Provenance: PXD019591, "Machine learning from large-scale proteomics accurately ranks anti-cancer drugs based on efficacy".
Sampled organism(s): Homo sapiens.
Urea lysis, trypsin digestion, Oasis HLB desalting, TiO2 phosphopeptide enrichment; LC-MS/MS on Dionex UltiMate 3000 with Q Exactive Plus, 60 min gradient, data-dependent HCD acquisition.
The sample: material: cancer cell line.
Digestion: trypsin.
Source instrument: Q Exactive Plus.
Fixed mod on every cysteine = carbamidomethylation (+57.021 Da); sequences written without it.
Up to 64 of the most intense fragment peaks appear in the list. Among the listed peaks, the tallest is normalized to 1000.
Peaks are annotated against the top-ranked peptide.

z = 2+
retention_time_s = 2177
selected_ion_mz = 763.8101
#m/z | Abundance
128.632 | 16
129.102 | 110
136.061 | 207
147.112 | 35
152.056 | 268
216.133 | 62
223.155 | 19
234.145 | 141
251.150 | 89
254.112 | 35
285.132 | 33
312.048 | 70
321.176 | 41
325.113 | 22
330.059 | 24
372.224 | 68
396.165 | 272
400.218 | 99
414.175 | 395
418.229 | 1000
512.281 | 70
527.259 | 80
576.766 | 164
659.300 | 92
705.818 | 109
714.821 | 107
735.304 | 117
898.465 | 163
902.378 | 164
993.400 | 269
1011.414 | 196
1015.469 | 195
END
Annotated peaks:
147.112: y(1) +K
234.145: y(2) +S
321.176: y(3) +S
418.229: y(4) +P
414.175: b(3) +EFH
527.259: b(4) +L
129.102: y(1)-H2O
216.133: y(2)-H2O
400.218: y(4)-H2O
659.300: y(7)-H3PO4
902.378: y(9)-H3PO4
1015.469: y(10)-H3PO4
576.766: y(11)-H3PO4^2+
396.165: b(3)-H2O
1011.414: b(9)-H3PO4
714.821: prec-H3PO4^2+
223.155: internal-HL-CO
251.150: internal-HL
285.132: internal-FH
ID: EFHLNES(+79.97)GDPSSK
ID confidence: 0.99
Chemical formula: C61H92N17O27P; Precursor error: -1.9 ppm; Bonds covered: 6 of 12; Measured neutral mass: 1525.606 Da